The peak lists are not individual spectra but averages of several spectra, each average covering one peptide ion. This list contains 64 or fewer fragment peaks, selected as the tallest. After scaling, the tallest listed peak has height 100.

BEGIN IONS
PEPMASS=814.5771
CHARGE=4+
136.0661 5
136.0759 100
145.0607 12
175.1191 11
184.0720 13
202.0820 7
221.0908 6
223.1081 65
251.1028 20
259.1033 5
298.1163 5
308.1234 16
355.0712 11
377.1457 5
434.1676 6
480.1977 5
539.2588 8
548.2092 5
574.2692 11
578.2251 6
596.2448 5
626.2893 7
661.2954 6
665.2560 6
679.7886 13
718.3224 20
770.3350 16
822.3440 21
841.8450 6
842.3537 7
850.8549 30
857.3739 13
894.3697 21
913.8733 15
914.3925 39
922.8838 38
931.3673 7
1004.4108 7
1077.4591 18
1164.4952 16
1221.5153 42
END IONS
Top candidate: SYGSGGSSYGSGGGSYGSGGGGGGHGSYGSGSSSGGYR (0.90)
Modified residues: none
Intensity explained: 88%
Bonds covered: 17 of 37
Fragment ions: [(175.1191, "y1"), (539.2588, "y5"), (626.2893, "y6"), (770.3350, "y8"), (857.3739, "y9"), (914.3925, "y10"), (1077.4591, "y11"), (1164.4952, "y12"), (1221.5153, "y13"), (679.7886, "y14 2+"), (822.3440, "y19 2+"), (850.8549, "y20 2+"), (894.3697, "y21 2+"), (922.8838, "y22 2+"), (1004.4108, "y23 2+"), (251.1028, "b2"), (308.1234, "b3"), (841.8450, "y20-H2O 2+"), (913.8733, "y22-H2O 2+"), (377.1457, "b4-H2O"), (434.1676, "b5-H2O"), (578.2251, "b7-H2O"), (665.2560, "b8-H2O"), (223.1081, "a2"), (145.0607, "int GS"), (184.0720, "int GSG-H2O"), (202.0820, "int GSG"), (221.0908, "int YG"), (259.1033, "int GSGG"), (136.0759, "Y immonium"), (842.3537, "y20-H2O 2+ isotope")]

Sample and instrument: Sample origin: Homo sapiens. The experiment used HCD for fragmentation.